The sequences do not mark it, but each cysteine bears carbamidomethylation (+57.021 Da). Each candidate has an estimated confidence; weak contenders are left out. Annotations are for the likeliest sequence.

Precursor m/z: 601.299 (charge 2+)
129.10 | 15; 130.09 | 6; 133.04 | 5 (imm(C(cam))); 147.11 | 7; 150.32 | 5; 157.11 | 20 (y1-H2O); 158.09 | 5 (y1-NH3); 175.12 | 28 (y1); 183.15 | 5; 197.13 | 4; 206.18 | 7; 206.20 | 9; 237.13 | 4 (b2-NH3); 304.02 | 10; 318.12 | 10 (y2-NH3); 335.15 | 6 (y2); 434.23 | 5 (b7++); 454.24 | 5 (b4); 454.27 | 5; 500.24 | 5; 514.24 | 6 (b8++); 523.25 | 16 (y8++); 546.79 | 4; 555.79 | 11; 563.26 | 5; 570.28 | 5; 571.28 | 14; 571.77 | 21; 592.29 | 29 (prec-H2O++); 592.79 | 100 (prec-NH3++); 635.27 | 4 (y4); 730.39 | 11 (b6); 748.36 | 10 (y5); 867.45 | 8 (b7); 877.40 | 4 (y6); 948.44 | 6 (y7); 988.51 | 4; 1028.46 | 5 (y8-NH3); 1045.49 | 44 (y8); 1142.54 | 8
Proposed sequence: RPAEIYHCR
Confidence: near certain
Modified residues: only the fixed ones; Share of listed intensity explained: 69%; Backbone bonds with an ion: 8 of 8; Protein match: Large ribosomal subunit protein uL22m (MRPL22, Q9NWU5); Position in protein: 63-71; Protein's organism: Homo sapiens; Order taken from the database: none

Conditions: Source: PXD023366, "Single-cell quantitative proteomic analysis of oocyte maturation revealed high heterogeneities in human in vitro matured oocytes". The analysed material came from Homo sapiens. Recorded for this sample: material: oocyte (single cell); time: germinal vesicle stage; treatment: none (immature). Digestion protease: trypsin. Fragmentation was carried out by HCD, with Q Exactive HF as the instrument.